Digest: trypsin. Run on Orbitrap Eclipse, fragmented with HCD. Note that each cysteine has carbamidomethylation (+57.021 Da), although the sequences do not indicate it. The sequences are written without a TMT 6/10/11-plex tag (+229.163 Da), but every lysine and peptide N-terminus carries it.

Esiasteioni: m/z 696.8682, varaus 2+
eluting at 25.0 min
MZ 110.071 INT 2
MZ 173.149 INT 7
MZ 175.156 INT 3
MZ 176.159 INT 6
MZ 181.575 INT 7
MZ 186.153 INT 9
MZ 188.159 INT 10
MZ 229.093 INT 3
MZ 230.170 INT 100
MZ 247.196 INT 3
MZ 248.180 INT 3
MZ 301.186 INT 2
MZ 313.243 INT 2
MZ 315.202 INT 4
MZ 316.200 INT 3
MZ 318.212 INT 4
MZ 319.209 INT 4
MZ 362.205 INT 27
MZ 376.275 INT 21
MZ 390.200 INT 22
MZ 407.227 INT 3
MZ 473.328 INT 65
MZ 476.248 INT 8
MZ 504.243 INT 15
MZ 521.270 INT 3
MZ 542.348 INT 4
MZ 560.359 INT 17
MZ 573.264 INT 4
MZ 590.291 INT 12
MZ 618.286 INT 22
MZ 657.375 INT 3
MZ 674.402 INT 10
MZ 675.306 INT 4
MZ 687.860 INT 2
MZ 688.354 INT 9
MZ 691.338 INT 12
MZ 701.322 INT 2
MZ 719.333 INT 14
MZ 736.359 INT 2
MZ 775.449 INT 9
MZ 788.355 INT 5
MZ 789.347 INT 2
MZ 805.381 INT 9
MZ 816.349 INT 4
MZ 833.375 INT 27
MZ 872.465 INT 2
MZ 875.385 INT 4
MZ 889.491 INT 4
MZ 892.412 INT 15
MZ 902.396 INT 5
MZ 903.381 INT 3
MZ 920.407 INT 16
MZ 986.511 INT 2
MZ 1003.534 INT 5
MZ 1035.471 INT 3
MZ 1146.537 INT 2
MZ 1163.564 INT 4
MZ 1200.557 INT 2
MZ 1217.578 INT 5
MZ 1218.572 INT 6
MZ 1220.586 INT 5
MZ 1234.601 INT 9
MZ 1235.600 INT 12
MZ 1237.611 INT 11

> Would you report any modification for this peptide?
No reportable modification.

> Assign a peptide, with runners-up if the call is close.
CNNTNSPK 0.99

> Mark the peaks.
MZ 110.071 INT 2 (?)
MZ 173.149 INT 7 (?)
MZ 175.156 INT 3 (?)
MZ 176.159 INT 6 (?)
MZ 181.575 INT 7 (?)
MZ 186.153 INT 9 (?)
MZ 188.159 INT 10 (?)
MZ 229.093 INT 3 (internal NN)
MZ 230.170 INT 100 (cleaved tag)
MZ 247.196 INT 3 (?)
MZ 248.180 INT 3 (?)
MZ 301.186 INT 2 (?)
MZ 313.243 INT 2 (?)
MZ 315.202 INT 4 (?)
MZ 316.200 INT 3 (?)
MZ 318.212 INT 4 (?)
MZ 319.209 INT 4 (?)
MZ 362.205 INT 27 (a1)
MZ 376.275 INT 21 (y1)
MZ 390.200 INT 22 (b1)
MZ 407.227 INT 3 (?)
MZ 473.328 INT 65 (y2)
MZ 476.248 INT 8 (a2)
MZ 504.243 INT 15 (b2)
MZ 521.270 INT 3 (?)
MZ 542.348 INT 4 (y3-18)
MZ 560.359 INT 17 (y3)
MZ 573.264 INT 4 (?)
MZ 590.291 INT 12 (a3)
MZ 618.286 INT 22 (b3)
MZ 657.375 INT 3 (y4-17)
MZ 674.402 INT 10 (y4)
MZ 675.306 INT 4 (?)
MZ 687.860 INT 2 (parent-18^2+)
MZ 688.354 INT 9 (parent-17^2+)
MZ 691.338 INT 12 (a4)
MZ 701.322 INT 2 (b4-18)
MZ 719.333 INT 14 (b4)
MZ 736.359 INT 2 (?)
MZ 775.449 INT 9 (y5)
MZ 788.355 INT 5 (?)
MZ 789.347 INT 2 (?)
MZ 805.381 INT 9 (a5)
MZ 816.349 INT 4 (b5-17)
MZ 833.375 INT 27 (b5)
MZ 872.465 INT 2 (y6-17)
MZ 875.385 INT 4 (?)
MZ 889.491 INT 4 (y6)
MZ 892.412 INT 15 (a6)
MZ 902.396 INT 5 (b6-18)
MZ 903.381 INT 3 (b6-17)
MZ 920.407 INT 16 (b6)
MZ 986.511 INT 2 (y7-17)
MZ 1003.534 INT 5 (y7)
MZ 1035.471 INT 3 (?)
MZ 1146.537 INT 2 (?)
MZ 1163.564 INT 4 (?)
MZ 1200.557 INT 2 (?)
MZ 1217.578 INT 5 (?)
MZ 1218.572 INT 6 (?)
MZ 1220.586 INT 5 (?)
MZ 1234.601 INT 9 (?)
MZ 1235.600 INT 12 (?)
MZ 1237.611 INT 11 (?)

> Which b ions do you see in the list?
b1, b2, b3, b4, b5 and b6.

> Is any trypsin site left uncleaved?
None were missed.